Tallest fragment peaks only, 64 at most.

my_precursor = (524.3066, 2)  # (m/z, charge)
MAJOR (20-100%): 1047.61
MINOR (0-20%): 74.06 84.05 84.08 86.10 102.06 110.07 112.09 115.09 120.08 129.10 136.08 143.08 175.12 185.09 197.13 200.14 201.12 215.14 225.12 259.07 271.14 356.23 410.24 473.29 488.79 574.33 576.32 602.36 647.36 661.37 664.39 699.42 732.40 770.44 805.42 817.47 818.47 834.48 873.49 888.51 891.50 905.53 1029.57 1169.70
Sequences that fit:
1. AAAGLAVYRR, 99%
Mods: none | Molecular formula: C46H78N16O12 | Calculated mass: 1046.5985 Da | Precursor mass error: +0.1 ppm | Bonds covered: 5 of 9 | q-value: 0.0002 | Source protein: SWI/SNF complex subunit SMARCC1 (SMARCC1, Q92922) | Location: 24-33 | Observed mass: 1046.599 Da | Order not fixed by the main ion series: A3-G4, A6-R9
Annotated peaks: parent 1047.61, y1 175.12, L/I immonium 86.10, y8 905.53, y5-NH3 647.36, b2 143.08, a2 115.09, y8-NH3 888.51, R-NH3 immonium 112.09, b9 873.49, y9++ 488.79, b4 271.14, y7-NH3 817.47, Y immonium 136.08, y4-NH3 576.32, y5 664.39

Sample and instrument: The analysed material came from Homo sapiens. Recorded for this sample: extract: MHC class I immunoprecipitated peptides. Undigested sample; no protease applied. The instrument used was orbitrap.